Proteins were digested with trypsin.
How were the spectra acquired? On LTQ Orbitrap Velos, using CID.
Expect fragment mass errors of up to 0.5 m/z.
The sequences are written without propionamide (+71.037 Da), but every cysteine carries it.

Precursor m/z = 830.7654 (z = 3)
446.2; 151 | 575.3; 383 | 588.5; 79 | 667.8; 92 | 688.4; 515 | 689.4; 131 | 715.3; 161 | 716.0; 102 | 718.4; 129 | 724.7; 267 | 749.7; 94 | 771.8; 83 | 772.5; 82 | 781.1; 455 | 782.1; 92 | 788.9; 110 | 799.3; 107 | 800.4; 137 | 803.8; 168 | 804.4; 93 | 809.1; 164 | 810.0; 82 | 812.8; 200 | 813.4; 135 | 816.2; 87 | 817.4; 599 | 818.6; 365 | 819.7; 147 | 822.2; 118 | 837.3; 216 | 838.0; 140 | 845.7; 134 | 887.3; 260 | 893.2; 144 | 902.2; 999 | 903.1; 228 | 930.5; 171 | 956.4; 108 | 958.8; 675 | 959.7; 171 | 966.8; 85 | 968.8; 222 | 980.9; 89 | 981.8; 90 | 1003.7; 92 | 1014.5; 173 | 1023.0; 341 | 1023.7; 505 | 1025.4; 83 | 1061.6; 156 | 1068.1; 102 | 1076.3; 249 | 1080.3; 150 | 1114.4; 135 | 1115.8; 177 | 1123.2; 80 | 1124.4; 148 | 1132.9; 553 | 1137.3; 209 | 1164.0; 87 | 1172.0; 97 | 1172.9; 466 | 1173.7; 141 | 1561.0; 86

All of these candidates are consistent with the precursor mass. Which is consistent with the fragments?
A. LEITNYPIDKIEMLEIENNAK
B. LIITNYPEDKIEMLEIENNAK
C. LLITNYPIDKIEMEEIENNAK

Chosen: B (LIITNYPEDKIEMLEIENNAK). Matched b and y fragment ions: 19 for A, 24 for B and 22 for C.

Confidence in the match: confident, 99%
Identified fragments: 446.2 -> y4; 575.3 -> y5; 688.4 -> y6; 817.4 -> y7; 930.5 -> y8; 1061.6 -> y9; 887.3 -> y15^2; 968.8 -> y16^2; 1025.4 -> y17^2; 1076.3 -> y18^2; 1132.9 -> y19^2; 718.4 -> b6; 715.3 -> b12^2; 1561.0 -> b13; 781.1 -> b13^2; 837.3 -> b14^2; 902.2 -> b15^2; 958.8 -> b16^2; 1023.0 -> b17^2; 1080.3 -> b18^2; 1137.3 -> b19^2; 1172.9 -> b20^2; 800.4 -> y7-NH3; 893.2 -> b15-H2O^2; 689.4 -> y6+i; 818.6 -> y7+i